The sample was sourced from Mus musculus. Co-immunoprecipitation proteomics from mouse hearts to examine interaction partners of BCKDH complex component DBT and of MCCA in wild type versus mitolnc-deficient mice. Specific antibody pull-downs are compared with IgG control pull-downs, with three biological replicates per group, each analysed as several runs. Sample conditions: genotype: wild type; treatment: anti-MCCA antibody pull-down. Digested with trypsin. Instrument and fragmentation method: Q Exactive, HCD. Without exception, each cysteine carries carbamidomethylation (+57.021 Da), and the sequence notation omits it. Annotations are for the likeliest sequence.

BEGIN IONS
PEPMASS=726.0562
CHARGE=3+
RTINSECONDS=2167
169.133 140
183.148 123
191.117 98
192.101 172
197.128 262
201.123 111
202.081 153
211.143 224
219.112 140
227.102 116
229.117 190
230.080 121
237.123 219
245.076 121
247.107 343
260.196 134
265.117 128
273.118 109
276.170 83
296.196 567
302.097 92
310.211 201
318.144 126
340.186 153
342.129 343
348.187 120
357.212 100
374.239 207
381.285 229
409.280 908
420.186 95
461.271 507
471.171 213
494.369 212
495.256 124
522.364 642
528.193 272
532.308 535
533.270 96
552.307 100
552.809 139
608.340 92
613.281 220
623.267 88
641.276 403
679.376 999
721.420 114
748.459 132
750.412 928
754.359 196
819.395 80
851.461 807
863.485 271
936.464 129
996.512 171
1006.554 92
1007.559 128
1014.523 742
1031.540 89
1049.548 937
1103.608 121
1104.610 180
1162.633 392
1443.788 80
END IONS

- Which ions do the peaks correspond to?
  y2 (260.196) | y3 (374.239) | y4 (461.271) | y5 (532.308) | y6 (679.376) | y7 (750.412) | y8 (851.461) | y9 (1014.523) | b2 (211.143) | b3 (310.211) | b4 (409.280) | b5 (522.364) | b7 (748.459) | b8 (863.485) | b10 (1049.548) | b11 (1162.633) | y3-NH3 (357.212) | y9-H2O (996.512) | b10-H2O (1031.540) | a2 (183.148) | a4 (381.285) | a5 (494.369) | int(PV-CO) (169.133) | int(AF-CO) (191.117) | int(PV) (197.128) | int(SN) (202.081) | int(AF) (219.112) | int(PE) (227.102) | int(YT-CO) (237.123) | int(ED) (245.076) | int(YT-H2O) (247.107) | int(YT) (265.117) | int(ASN) (273.118) | int(PVV) (296.196) | int(DEG) (302.097) | int(LPE) (340.186) | int(PED) (342.129) | int(FASN) (420.186) | int(PEDE) (471.171) | int(PEDEG) (528.193) | int(PEDEGI) (641.276)

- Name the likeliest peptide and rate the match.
  1. IPVVLPEDEGIYTAFASNIK (0.99)

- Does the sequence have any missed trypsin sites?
  None were missed.

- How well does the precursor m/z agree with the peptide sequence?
  The calculated m/z is 726.0561, so the error is +0.2 ppm.

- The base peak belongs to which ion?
  It is y6 at m/z 679.376: the last 6 residues (FASNIK), charge 1+.